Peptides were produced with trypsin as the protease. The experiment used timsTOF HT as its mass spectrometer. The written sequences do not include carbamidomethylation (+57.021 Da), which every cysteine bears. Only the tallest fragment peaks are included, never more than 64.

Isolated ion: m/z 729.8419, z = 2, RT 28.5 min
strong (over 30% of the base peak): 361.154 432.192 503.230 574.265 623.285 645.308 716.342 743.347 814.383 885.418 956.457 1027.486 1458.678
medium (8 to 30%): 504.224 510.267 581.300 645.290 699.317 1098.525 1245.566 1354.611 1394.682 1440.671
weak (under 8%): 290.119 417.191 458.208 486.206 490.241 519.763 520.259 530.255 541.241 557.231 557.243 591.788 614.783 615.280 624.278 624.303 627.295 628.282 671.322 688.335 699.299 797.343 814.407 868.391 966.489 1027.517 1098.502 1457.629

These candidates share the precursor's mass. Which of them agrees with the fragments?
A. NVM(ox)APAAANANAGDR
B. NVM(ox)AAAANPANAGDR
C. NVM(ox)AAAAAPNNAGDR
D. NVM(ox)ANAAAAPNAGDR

Selected: C, NVM(ox)AAAAAPNNAGDR. Matched b and y fragment ions: 7 for A, 12 for B, 14 for C and 6 for D.

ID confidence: secure, 99%
What each peak is:
* 290.119 = int(M(ox)AA)
* 361.154 = b_3
* 432.192 = b_4
* 486.206 = b_5-NH3
* 503.230 = b_5
* 510.267 = b_6-CH4SO
* 557.243 = b_6-NH3
* 574.265 = b_6
* 623.285 = y_13++
* 627.295 = b_7-H2O
* 628.282 = b_7-NH3
* 645.308 = b_7
* 699.317 = b_8-NH3
* 716.342 = b_8
* 743.347 = y_7
* 814.383 = y_8
* 868.391 = y_9-NH3
* 885.418 = y_9
* 956.457 = y_10
* 1027.486 = y_11
* 1098.525 = y_12
* 1245.566 = y_13
* 1458.678 = precursor